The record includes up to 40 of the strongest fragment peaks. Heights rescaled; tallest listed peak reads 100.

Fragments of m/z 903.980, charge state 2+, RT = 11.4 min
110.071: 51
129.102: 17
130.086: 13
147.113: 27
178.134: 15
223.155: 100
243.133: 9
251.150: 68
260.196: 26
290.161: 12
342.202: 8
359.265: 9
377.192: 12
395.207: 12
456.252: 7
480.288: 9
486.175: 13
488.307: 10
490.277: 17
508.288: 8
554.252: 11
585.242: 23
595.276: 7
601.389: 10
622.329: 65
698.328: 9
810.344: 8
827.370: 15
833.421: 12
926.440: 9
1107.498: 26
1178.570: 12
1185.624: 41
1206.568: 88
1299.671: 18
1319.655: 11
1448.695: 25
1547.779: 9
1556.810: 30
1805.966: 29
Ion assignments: a2 223.155 | b11 1206.568 | b2 251.150 | b6 622.329 | immonium H 110.071 | y10 1185.624 | y14 1556.810 | y1 147.113 | y2 260.196 | b10 1107.498 | b13 1448.695 | int PNC[Carbamidomethyl]NV 585.242 | y11 1299.671 | y1-H2O 129.102 | b5-H2O 490.277 | int NPNC[Carbamidomethyl] 486.175 | y1-NH3 130.086 | b4 395.207 | b3-H2O 290.161 | b4-H2O 377.192 | b8 833.421 | a11 1178.570 | b12 1319.655 | b10^2 554.252 | y5 601.389 | y4 488.307 | y3 359.265 | int LE 243.133 | a5 480.288 | int PNC[Carbamidomethyl]NVL 698.328 | b5 508.288 | int VLE 342.202 | b11-NH3^2 595.276
Best hit: HIGSINPNC[Carbamidomethyl]NVLEVIK
Estimated confidence: 0.99
Elemental formula: C78H131N23O24S | Calculated monoisotopic mass: 1805.9458 Da | Explained intensity: 90% | Backbone bonds with an ion: 11 of 15 | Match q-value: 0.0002 | Neutral mass: 1805.945 Da

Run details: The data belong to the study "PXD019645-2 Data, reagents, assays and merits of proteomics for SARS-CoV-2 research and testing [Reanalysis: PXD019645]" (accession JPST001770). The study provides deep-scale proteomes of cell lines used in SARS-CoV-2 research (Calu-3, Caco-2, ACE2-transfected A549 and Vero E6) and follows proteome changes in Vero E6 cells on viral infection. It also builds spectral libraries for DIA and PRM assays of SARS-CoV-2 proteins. The peptides result from digestion with trypsin. MS used: Orbitrap Fusion Lumos.